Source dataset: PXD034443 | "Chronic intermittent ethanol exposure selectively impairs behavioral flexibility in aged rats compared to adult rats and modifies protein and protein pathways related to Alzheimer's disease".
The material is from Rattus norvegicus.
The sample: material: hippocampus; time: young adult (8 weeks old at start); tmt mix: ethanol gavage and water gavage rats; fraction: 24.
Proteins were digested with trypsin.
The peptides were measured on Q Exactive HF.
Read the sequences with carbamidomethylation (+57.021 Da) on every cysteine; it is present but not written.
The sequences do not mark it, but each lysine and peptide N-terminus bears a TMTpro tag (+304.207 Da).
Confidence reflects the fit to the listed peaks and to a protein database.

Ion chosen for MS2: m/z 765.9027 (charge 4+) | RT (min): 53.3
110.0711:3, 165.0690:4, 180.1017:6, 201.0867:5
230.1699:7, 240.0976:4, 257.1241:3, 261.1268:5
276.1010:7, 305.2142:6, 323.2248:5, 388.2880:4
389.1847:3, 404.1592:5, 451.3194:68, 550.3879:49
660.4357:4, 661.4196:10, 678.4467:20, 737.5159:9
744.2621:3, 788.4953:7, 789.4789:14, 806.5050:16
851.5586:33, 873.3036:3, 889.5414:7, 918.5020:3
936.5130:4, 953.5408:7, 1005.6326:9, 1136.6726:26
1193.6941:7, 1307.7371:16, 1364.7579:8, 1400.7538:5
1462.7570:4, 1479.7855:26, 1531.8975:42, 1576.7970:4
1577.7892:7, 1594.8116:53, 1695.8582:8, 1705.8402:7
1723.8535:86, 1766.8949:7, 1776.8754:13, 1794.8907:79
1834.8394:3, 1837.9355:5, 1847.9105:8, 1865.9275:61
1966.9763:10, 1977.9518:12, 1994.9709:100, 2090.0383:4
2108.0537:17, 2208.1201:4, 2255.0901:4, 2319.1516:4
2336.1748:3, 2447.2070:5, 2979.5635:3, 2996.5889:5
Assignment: KNPGMGNGDDEAAELM(+15.99)QQVK (very strong)
Chemical formula: C110[13C]21H217N29[15N]6O43S2
Calculated monoisotopic mass: 3059.5838 Da
Precursor mass error: -0.7 ppm
Bond coverage: 18 of 19
From protein: Microtubule-associated protein RP/EB family member 1 (Mapre1, Q66HR2)
Protein positions: 182-201
Neutral mass: 3059.582 Da
Order not shown by the fragments: P3-G4
Peak identities: {"internal EA": 201.0867, "internal QQ": 257.1241, "internal LM(+15.99)": 261.1268, "internal M(+15.99)Q": 276.1010, "tag ion": 305.2142, "internal LM(+15.99)Q": 389.1847, "internal M(+15.99)QQ": 404.1592, "y1": 451.3194, "y2": 550.3879, "y3-18": 660.4357, "y3-17": 661.4196, "y3": 678.4467, "b1": 737.5159, "y4-18": 788.4953, "y4-17": 789.4789, "y4": 806.5050, "b2": 851.5586, "y5-64": 889.5414, "y5-17": 936.5130, "y5": 953.5408, "b4": 1005.6326, "b5": 1136.6726, "b6": 1193.6941, "b7": 1307.7371, "b8": 1364.7579, "b9-17": 1462.7570, "b9": 1479.7855, "b10-18": 1576.7970, "b10-17": 1577.7892, "b10": 1594.8116, "a11": 1695.8582, "b11-18": 1705.8402, "b11": 1723.8535, "a12": 1766.8949, "b12-18": 1776.8754, "b12": 1794.8907, "a13": 1837.9355, "b13-18": 1847.9105, "b13": 1865.9275, "a14": 1966.9763, "b14-17": 1977.9518, "b14": 1994.9709, "b15-18": 2090.0383, "b15": 2108.0537, "b16": 2255.0901, "b17-64": 2319.1516, "b18-64": 2447.2070}